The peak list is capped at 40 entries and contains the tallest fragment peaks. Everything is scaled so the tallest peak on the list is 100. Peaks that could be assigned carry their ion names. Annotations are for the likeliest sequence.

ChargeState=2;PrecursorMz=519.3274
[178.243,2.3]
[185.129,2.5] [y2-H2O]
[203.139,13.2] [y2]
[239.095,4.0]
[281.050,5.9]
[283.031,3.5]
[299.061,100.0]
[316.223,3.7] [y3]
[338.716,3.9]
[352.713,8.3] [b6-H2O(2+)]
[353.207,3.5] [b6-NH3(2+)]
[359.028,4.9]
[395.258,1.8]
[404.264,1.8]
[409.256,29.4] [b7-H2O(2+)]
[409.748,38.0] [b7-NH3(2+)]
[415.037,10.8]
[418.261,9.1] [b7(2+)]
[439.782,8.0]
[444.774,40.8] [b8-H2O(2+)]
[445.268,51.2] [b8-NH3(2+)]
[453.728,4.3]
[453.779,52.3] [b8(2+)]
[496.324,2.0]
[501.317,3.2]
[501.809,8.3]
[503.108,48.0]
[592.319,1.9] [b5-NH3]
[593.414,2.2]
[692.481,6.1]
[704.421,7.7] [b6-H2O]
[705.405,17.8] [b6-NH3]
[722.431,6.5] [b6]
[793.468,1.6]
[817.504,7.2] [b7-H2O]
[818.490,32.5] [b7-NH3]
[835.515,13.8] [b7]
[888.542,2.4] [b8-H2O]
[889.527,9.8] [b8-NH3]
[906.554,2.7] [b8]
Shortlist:
* QPRNLLLAL	good, 90%
Modifications: none
Error: +0.9 ppm
Explained intensity: 61%
Bonds covered: 3 of 8
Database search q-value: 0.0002
Protein: dCTP pyrophosphatase 1 (DCTPP1, Q9H773)
Species: Homo sapiens
Neutral mass: 1036.640 Da

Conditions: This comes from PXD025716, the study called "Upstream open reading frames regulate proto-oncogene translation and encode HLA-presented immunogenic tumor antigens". The sample under study is from Homo sapiens. The sample: material: CD34-enriched hematopoietic progenitor cells from mobilized blood; clinical group: benign (no hematological malignancy); extract: HLA class I peptides (W6/32 immunoaffinity); method: nano-LC-MS/MS, Orbitrap Fusion Lumos, CID, positive. The experiment did not involve protease digestion of the sample. Frag. method: CID.